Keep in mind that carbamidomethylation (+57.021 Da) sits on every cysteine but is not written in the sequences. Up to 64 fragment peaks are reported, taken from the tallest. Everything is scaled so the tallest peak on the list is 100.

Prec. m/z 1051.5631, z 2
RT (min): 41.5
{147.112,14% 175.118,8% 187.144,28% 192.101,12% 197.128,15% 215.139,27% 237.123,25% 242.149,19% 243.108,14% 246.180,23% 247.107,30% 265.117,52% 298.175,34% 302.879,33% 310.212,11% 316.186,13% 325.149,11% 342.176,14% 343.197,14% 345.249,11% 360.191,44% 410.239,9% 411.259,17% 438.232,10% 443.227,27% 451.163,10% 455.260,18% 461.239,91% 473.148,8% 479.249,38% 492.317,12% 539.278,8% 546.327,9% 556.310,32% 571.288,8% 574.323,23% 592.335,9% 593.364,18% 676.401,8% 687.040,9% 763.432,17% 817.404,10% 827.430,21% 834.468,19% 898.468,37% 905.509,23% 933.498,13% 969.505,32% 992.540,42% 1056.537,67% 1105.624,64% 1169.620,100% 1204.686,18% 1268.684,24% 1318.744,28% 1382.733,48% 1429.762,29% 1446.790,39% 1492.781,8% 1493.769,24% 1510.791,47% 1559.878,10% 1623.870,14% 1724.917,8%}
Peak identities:
  147.112 y1 +K
  246.180 y2 +V
  345.249 y3 +V
  492.317 y4 +F
  593.364 y5 +T
  827.430 y7 +SM[Oxidation]
  898.468 y8 +A
  969.505 y9 +A
  1056.537 y10 +S
  1169.620 y11 +L
  1268.684 y12 +V
  1382.733 y13 +N
  1510.791 y14 +Q
  1623.870 y15 +I
  1724.917 y16 +T
  265.117 b2 +YT
  479.249 b4 +LT
  592.335 b5 +I
  933.498 b8 +QNV
  676.401 y6-CH4SO
  763.432 y7-CH4SO
  834.468 y8-CH4SO
  992.540 y10-CH4SO
  1105.624 y11-CH4SO
  1204.686 y12-CH4SO
  1446.790 y14-CH4SO
  1492.781 y14-H2O
  1493.769 y14-NH3
  1559.878 y15-CH4SO
  247.107 b2-H2O
  360.191 b3-H2O
  461.239 b4-H2O
  574.323 b5-H2O
  817.404 b7-NH3
  237.123 a2
  905.509 a8
  187.144 int TL-CO
  197.128 int TL-H2O
  215.139 int TL
  242.149 int IQ
  243.108 int QN
  298.175 int TLT-H2O
  316.186 int TLT
  342.176 int QNV
  343.197 int TIQ
  455.260 int IQNV
Candidate: YTLTIQNVLSAASM[Oxidation]TFVVK (0.99)
Formula: C95H156N22O29S; Bond coverage: 16 of 18

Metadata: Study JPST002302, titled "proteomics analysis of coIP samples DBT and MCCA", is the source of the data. The sample material stems from Mus musculus. Conditions of this sample: genotype: wild type; treatment: anti-MCCA antibody pull-down. The protease used was trypsin. The instrument in this experiment was Q Exactive; ions were fragmented by HCD.